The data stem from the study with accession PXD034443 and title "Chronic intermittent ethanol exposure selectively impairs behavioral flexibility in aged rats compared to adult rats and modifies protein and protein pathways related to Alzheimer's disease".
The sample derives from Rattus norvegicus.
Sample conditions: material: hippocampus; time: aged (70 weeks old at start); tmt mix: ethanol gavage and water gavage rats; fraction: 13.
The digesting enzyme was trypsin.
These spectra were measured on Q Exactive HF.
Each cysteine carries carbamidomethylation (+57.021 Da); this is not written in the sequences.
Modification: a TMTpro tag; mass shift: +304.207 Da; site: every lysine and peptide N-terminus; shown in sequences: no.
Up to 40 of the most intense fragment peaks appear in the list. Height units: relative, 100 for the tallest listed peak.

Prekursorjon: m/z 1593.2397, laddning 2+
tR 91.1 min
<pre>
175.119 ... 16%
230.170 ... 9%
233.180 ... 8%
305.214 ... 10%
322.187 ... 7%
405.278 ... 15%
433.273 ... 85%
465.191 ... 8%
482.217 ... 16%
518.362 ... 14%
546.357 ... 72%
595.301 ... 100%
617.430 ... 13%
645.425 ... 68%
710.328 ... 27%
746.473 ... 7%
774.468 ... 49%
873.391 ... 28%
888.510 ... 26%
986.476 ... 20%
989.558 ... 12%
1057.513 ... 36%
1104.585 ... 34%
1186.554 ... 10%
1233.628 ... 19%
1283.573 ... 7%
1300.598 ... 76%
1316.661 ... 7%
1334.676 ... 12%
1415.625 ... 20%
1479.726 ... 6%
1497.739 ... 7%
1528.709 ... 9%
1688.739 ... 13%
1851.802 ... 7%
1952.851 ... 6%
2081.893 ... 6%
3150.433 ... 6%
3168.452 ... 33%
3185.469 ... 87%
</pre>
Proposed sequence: QLVENTDETYCIDNEALYDICFR (confidence 99%)
Chemical formula: C131[13C]7H210N32[15N]2O48S2
Precursor mass error: -0.2 ppm
Matched intensity: 95%
Cleavages seen: 22 of 22
Identified fragments: 175.12 is y1, 322.19 is y2, 482.22 is y3, 595.30 is y4, 710.33 is y5, 873.39 is y6, 986.48 is y7, 1057.51 is y8, 1186.55 is y9, 1300.60 is y10, 1415.63 is y11, 1528.71 is y12, 1688.74 is y13, 1851.80 is y14, 1952.85 is y15, 2081.89 is y16, 433.27 is b1, 546.36 is b2, 645.43 is b3, 774.47 is b4, 888.51 is b5, 989.56 is b6, 1104.59 is b7, 1233.63 is b8, 1334.68 is b9, 1497.74 is b10, 465.19 is y3-NH3, 1283.57 is y10-NH3, 1316.66 is b9-H2O, 1479.73 is b10-H2O, 405.28 is a1, 518.36 is a2, 617.43 is a3, 746.47 is a4, 3185.47 is p, 305.21 is intact tag